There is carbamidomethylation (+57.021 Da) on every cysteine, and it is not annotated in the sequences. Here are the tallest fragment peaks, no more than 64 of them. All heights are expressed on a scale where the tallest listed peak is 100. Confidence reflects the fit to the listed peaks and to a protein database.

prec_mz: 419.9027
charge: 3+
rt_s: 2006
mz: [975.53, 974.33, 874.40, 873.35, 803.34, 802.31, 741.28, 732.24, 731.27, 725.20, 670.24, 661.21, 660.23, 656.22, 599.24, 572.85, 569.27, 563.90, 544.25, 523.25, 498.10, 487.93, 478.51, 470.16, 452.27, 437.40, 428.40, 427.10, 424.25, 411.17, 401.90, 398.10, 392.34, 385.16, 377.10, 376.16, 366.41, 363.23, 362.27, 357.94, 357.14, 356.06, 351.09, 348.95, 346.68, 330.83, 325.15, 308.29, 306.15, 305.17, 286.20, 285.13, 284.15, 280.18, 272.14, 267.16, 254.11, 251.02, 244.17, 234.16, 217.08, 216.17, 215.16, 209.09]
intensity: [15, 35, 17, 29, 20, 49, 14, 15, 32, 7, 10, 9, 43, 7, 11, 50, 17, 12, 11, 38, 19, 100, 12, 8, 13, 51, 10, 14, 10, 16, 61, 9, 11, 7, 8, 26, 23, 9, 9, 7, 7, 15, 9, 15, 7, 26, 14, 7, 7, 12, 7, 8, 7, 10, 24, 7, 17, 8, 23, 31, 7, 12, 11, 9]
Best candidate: LGITAAAHFAASK (confident, 99%)
Calculated mass: 1256.6877 Da; Cleavages seen: 11 of 12; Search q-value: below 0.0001; Precursor neutral mass: 1256.686 Da
Fragment matches:
mz,ion
234.16,y2
284.15,b3
305.17,y3
330.83,y6^2
366.41,y7^2
376.16,y4
377.10,y4 13C
385.16,b4
401.90,y8^2
437.40,y9^2
487.93,y10^2
523.25,y5
544.25,y11^2
572.85,y12^2
660.23,y6
661.21,y6 13C
731.27,y7
732.24,y7 13C
802.31,y8
803.34,y8 13C
873.35,y9
874.40,y9 13C
974.33,y10

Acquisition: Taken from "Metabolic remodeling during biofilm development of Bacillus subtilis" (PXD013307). The origin of the sample is Bacillus subtilis subsp. subtilis NCIB 3610 = ATCC 6051 = DSM 10. Protease for the digest: trypsin. Method used for fragmentation: HCD. Fragments were measured at unit resolution, so match them within 0.5 m/z.